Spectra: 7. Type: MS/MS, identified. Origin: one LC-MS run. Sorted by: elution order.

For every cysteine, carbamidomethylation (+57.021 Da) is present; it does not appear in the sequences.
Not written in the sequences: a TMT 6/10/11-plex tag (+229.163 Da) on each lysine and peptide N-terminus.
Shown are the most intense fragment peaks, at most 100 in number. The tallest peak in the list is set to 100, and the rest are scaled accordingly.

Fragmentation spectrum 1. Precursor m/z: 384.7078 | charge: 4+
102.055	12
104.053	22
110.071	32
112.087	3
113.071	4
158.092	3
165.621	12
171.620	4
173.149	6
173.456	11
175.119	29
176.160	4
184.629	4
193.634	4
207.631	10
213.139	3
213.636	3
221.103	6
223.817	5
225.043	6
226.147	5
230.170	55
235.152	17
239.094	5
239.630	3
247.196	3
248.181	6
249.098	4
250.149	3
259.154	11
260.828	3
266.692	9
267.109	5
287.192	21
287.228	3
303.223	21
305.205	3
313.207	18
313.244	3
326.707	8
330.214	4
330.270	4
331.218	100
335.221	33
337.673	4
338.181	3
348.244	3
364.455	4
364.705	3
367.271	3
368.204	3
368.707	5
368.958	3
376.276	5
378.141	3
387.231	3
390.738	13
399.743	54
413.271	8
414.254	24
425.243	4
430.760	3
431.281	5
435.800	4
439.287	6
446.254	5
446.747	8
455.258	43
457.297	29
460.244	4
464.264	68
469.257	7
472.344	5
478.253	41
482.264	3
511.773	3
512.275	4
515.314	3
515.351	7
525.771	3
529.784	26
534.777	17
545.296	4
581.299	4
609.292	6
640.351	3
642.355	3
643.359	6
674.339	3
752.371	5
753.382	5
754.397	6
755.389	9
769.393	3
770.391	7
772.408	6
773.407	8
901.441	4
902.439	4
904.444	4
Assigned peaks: immonium E at 102.055 | immonium M at 104.053 | immonium H at 110.071 | immonium R-NH3 at 112.087 | y1-NH3 at 158.092 | y1 at 175.119 | y3 3+ at 223.817 | tag ion at 230.170 | internal EH-H2O at 249.098 | y2 2+ at 266.692 | internal EH at 267.109 | a1 at 303.223 | y3-NH3 2+ at 326.707 | b1 at 331.218 | y3 2+ at 335.221 | p-CH4SO 4+ at 368.707 | p-CH4SO 4+ M+1 at 368.958 | y4-H2O 2+ at 390.738 | y4 2+ at 399.743 | b2-CH4SO at 414.254 | y5-H2O 2+ at 455.258 | b2-H2O at 460.244 | y5 2+ at 464.264 | b2 at 478.253 | y2-NH3 at 515.351 | y6 2+ at 529.784 | b3-CH4SO at 545.296 | a3 at 581.299 | b3 at 609.292 | b4-CH4SO at 674.339
Interpretation: TM(+15.99)MEEHKR [99%]
Formula: C58[13C]8H112N16[15N]2O19S2
Error: +1.3 ppm
Explained intensity: 61%
Protein: Meiosis-specific nuclear structural protein 1 (MNS1, Q8NEH6)
Species: Homo sapiens
Neutral mass: 1534.802 Da

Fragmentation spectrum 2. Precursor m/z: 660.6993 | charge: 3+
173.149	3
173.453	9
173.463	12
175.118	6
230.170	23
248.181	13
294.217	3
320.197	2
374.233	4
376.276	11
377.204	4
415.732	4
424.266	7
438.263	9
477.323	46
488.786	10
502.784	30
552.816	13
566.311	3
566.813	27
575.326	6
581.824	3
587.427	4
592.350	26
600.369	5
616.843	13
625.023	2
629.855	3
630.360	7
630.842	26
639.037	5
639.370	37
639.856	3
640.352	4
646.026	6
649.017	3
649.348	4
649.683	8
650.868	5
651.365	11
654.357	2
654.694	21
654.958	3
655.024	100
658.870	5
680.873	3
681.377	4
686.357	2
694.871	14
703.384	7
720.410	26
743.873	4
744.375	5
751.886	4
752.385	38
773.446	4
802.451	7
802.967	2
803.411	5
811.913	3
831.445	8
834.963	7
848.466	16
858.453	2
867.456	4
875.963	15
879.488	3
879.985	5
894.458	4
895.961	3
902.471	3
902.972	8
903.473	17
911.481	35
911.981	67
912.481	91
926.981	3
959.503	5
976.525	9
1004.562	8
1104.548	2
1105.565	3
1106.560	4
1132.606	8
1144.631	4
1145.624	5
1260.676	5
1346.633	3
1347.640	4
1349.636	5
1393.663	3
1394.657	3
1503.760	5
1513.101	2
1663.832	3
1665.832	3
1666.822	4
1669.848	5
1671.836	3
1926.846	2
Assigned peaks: tag ion at 230.170 | b1 2+ at 294.217 | b2 2+ at 374.233 | y1 at 376.276 | y5-H2O 2+ at 415.732 | b3 2+ at 438.263 | y2 at 477.323 | b4 2+ at 502.784 | b5 2+ at 566.813 | y3-NH3 at 575.326 | b1 at 587.427 | y3 at 592.350 | b6 2+ at 630.842 | p-H2O 3+ at 654.694 | p-NH3 3+ at 655.024 | b7-NH3 2+ at 686.357 | b7 2+ at 694.871 | y4-NH3 at 703.384 | y4 at 720.410 | b8-NH3 2+ at 743.873 | b8-NH3 2+ M+1 at 744.375 | b8 2+ at 752.385 | y5-NH3 at 831.445 | y5 at 848.466 | y6-NH3 at 959.503 | y6 at 976.525 | b4 at 1004.562 | y7 at 1105.565 | y7 M+1 at 1106.560 | b6 at 1260.676 | y9 at 1393.663 | y9 M+1 at 1394.657 | b8 at 1503.760
Interpretation: KCQEQQQDTK [99%]
Formula: C74[13C]12H145N20[15N]3O27S
Error: +2.3 ppm
Explained intensity: 47%
Protein: Cilia- and flagella-associated protein 157 (CFAP157, Q5JU67)
Species: Homo sapiens
Neutral mass: 1979.076 Da

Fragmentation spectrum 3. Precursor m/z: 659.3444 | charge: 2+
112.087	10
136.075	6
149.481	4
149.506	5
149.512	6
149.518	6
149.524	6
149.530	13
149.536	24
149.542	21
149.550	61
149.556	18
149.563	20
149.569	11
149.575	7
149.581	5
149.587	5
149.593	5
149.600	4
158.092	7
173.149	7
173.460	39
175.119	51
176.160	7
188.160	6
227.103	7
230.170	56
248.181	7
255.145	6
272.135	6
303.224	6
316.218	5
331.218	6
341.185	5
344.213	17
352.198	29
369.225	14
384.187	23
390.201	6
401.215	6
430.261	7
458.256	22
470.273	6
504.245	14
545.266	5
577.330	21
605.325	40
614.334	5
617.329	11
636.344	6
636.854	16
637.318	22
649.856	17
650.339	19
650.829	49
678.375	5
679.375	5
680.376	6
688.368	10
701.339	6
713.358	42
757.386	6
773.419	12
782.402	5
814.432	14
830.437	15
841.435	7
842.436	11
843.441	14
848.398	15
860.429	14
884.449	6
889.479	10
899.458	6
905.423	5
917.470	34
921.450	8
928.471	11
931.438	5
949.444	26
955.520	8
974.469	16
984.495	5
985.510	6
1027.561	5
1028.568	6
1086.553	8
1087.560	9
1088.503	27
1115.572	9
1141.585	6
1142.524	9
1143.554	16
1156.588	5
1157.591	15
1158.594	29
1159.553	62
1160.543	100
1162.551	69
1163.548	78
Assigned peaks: immonium R-NH3 at 112.087 | y1-NH3 at 158.092 | y1 at 175.119 | tag ion at 230.170 | a1 at 316.218 | b1 at 344.213 | y3-NH3 at 384.187 | y3 at 401.215 | a2 at 430.261 | b2 at 458.256 | y5 at 545.266 | a3 at 577.330 | b3 at 605.325 | p-H2O 2+ at 650.339 | p-NH3 2+ at 650.829 | y7 at 713.358 | b5 at 773.419 | b6 at 830.437 | y8 at 860.429 | a7 at 889.479 | b7-H2O at 899.458 | b7 at 917.470 | y9 at 974.469 | a9 at 1115.572 | b9 at 1143.554
Interpretation: NNFPAGSPER [99%]
Formula: C54[13C]4H89N16[15N]O18
Error: +5.0 ppm
Explained intensity: 32%
Protein: Protein unc-13 homolog B (UNC13B, O14795)
Species: Homo sapiens
Neutral mass: 1316.674 Da

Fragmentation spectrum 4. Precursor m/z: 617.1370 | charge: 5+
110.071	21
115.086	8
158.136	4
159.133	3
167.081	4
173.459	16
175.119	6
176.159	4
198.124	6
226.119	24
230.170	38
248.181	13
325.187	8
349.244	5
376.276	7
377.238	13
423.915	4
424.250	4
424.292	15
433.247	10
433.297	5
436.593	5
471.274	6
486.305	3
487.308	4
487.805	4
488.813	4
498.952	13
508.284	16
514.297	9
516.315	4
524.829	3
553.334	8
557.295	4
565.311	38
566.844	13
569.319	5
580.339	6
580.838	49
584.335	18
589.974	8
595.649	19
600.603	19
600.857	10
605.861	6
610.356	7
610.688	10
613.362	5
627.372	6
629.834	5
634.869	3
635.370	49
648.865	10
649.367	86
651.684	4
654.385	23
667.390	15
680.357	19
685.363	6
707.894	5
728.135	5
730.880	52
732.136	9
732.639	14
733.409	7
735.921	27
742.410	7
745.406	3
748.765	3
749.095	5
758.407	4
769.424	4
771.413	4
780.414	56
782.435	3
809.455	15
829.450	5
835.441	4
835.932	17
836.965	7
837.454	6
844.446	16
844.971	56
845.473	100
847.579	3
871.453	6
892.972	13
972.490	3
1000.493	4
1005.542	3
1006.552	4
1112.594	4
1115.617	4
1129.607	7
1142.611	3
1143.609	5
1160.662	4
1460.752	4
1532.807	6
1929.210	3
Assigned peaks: immonium H at 110.071 | y1 at 175.119 | tag ion at 230.170 | internal PQV at 325.187 | b8 3+ at 433.247 | b5 2+ at 487.805 | b10 3+ at 508.284 | b6 2+ at 516.315 | y7 2+ at 565.311 | b7 2+ at 580.838 | y13 3+ at 595.649 | y8 2+ at 629.834 | b8 2+ at 649.367 | b14 3+ at 651.684 | y9 2+ at 680.357 | y10 2+ at 730.880 | y11-H2O 2+ at 771.413 | y11 2+ at 780.414 | y12-H2O 2+ at 835.441 | y12-NH3 2+ at 835.932 | y12 2+ at 844.446 | y13 2+ at 892.972 | y7-NH3 at 1112.594 | y7 at 1129.607 | b7 at 1160.662 | y10 at 1460.752
Interpretation: SQATKGEHPQVTTEPCGPWKR [99%]
Formula: C126[13C]12H220N35[15N]3O39S
Error: +1.7 ppm
Explained intensity: 41%
Protein: Transmembrane protein 89 (TMEM89, A2RUT3)
Species: Homo sapiens
Neutral mass: 3080.649 Da
Further peaks fit a co-eluting peptide: FHVEEEGKGK (3+), giving y1 at 376.276 | y2 at 433.297 | b2 at 514.297 | b3 at 613.362 | b4 at 742.410 | y4 at 847.579 | b5 at 871.453 | b6 at 1000.493

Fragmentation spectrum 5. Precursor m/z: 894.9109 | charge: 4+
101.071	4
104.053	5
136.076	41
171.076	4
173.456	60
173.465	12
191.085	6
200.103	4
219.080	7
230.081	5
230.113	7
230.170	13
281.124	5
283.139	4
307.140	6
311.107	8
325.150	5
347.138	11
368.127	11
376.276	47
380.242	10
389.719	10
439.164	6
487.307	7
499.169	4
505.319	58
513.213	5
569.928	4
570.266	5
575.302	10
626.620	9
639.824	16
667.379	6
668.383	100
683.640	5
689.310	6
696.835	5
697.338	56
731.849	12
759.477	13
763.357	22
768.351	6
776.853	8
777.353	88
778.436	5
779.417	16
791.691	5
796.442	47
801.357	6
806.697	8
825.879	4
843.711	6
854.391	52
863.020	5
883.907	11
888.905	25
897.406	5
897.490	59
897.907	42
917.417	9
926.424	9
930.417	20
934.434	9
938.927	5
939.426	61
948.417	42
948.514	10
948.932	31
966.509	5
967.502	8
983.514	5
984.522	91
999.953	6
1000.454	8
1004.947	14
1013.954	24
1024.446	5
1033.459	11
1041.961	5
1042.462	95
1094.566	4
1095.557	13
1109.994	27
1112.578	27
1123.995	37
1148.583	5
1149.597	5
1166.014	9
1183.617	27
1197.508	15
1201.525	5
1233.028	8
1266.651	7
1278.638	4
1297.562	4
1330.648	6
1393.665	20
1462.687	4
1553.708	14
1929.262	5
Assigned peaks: immonium Q at 101.071 | immonium M at 104.053 | immonium Y at 136.076 | internal M(+15.99)A-CO at 191.085 | internal AQ at 200.103 | internal M(+15.99)A at 219.080 | internal TQ at 230.113 | tag ion at 230.170 | internal YM(+15.99) at 311.107 | internal M(+15.99)AQ at 347.138 | internal GYM(+15.99) at 368.127 | y1 at 376.276 | b3 2+ at 380.242 | y4-H2O 2+ at 389.719 | internal GYM(+15.99)A at 439.164 | y2-H2O at 487.307 | internal MGYM(+15.99) at 499.169 | y2 at 505.319 | b6 2+ at 575.302 | b7 2+ at 639.824 | y3 at 668.383 | b8 2+ at 697.338 | b3 at 759.477 | b9-H2O 2+ at 768.351 | b9 2+ at 777.353 | y4-H2O at 778.436 | y4-NH3 at 779.417 | y4 at 796.442 | b10 2+ at 825.879 | b11 2+ at 854.391 | b12-H2O 2+ at 888.905 | y5 at 897.490 | b12 2+ at 897.907 | y14-H2O 2+ at 926.424 | b13-H2O 2+ at 939.426 | y6-H2O at 966.509 | y6-NH3 at 967.502 | y6 at 984.522 | b14-H2O 2+ at 1004.947 | b14 2+ at 1013.954 | b15-H2O 2+ at 1033.459 | b15 2+ at 1042.462 | y7-H2O at 1094.566 | y7-NH3 at 1095.557 | y7 at 1112.578 | b16 2+ at 1123.995 | b6 at 1149.597 | y8 at 1183.617 | b17 2+ at 1197.508 | b18 2+ at 1233.028 | y9-CH4SO at 1266.651 | b7 at 1278.638 | y9 at 1330.648 | b8 at 1393.665 | b9 at 1553.708
Interpretation: GKDTCEEDCPGSTMGYM(+15.99)AQSTQYEK [98%]
Formula: C139[13C]12H237N34[15N]3O54S4
Error: +0.3 ppm
Explained intensity: 74%
Protein: A-kinase anchor protein 4 (AKAP4, Q5JQC9)
Species: Homo sapiens
Neutral mass: 3575.614 Da

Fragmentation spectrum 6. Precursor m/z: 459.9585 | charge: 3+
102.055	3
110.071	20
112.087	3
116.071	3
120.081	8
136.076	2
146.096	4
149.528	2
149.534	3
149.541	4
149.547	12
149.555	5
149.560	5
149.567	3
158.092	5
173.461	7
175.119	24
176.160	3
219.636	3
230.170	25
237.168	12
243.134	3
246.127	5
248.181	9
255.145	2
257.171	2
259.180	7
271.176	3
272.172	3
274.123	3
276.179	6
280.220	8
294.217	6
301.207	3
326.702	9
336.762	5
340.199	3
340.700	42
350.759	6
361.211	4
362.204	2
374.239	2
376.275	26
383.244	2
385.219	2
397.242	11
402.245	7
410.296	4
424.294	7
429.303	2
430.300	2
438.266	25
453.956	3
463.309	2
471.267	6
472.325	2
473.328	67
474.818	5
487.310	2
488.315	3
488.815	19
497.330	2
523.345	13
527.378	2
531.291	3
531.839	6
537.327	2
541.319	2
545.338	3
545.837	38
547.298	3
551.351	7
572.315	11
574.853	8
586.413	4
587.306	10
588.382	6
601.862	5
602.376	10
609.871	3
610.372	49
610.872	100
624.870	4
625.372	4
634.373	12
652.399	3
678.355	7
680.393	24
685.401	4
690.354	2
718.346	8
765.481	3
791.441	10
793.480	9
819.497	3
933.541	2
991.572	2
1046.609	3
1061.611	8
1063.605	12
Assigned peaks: immonium E at 102.055 | immonium R-NH3 at 112.087 | immonium F at 120.081 | y1-NH3 at 158.092 | y1 at 175.119 | tag ion at 230.170 | y2-NH3 at 271.176 | b1 2+ at 294.217 | b2 2+ at 350.759 | y3-NH3 at 385.219 | y3 at 402.245 | b3 2+ at 424.294 | p-H2O 3+ at 453.956 | b4 2+ at 488.815 | y4 at 531.291 | b5-NH3 2+ at 537.327 | b5 2+ at 545.837 | b6 2+ at 602.376 | y5 at 678.355 | y6 at 791.441
Interpretation: KLFENLR [99%]
Formula: C58[13C]8H110N14[15N]2O15
Error: -0.6 ppm
Explained intensity: 21%
Protein: Phosphopentomutase (PGM2, Q96G03)
Species: Homo sapiens
Neutral mass: 1376.854 Da

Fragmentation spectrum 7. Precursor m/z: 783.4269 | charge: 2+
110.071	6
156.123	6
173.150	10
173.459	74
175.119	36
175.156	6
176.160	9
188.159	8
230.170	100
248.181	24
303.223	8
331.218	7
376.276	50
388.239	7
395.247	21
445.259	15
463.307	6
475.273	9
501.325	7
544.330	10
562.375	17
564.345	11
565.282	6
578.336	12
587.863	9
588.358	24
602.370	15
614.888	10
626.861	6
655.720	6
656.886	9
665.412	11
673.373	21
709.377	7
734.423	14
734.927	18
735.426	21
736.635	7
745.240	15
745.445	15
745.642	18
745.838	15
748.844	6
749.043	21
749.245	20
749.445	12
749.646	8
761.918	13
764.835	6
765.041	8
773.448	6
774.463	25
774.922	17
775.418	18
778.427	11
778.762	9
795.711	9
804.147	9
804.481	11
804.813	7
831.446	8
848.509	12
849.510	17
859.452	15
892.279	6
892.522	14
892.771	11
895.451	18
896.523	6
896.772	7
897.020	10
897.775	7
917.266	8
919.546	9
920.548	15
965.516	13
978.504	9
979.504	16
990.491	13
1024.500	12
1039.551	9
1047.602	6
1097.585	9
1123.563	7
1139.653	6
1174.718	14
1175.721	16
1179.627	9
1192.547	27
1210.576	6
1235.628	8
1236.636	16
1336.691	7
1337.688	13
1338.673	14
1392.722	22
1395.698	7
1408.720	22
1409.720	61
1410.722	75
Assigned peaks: y1 at 175.119 | tag ion at 230.170 | a1 at 303.223 | b1 at 331.218 | b2 at 388.239 | b3 at 475.273 | b4 at 588.358 | b5 at 735.426 | p-NH3 2+ at 774.922 | p-NH3 2+ M+1 at 775.418 | b6 at 848.509 | b7 at 919.546 | y8 at 978.504 | b8 at 1047.602 | y11 at 1235.628
Interpretation: TGSIFLAQTQDR [90%]
Formula: C65[13C]4H113N18[15N]O22
Error: -1.3 ppm
Explained intensity: 19%
Protein: Pyruvate dehydrogenase phosphatase regulatory subunit, mitochondrial (PDPR, Q8NCN5)
Species: Homo sapiens
Neutral mass: 1564.839 Da

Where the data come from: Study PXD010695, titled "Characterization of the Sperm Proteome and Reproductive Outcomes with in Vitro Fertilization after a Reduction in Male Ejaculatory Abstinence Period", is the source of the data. The sample was prepared from Homo sapiens. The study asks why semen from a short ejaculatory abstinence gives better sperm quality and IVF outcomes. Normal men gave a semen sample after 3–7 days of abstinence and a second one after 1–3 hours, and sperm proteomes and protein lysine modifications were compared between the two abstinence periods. The sample: material: sperm from semen; clinical group: normal. Proteolytic enzyme: trypsin. Precursors were fragmented using HCD; instrument: Orbitrap Fusion.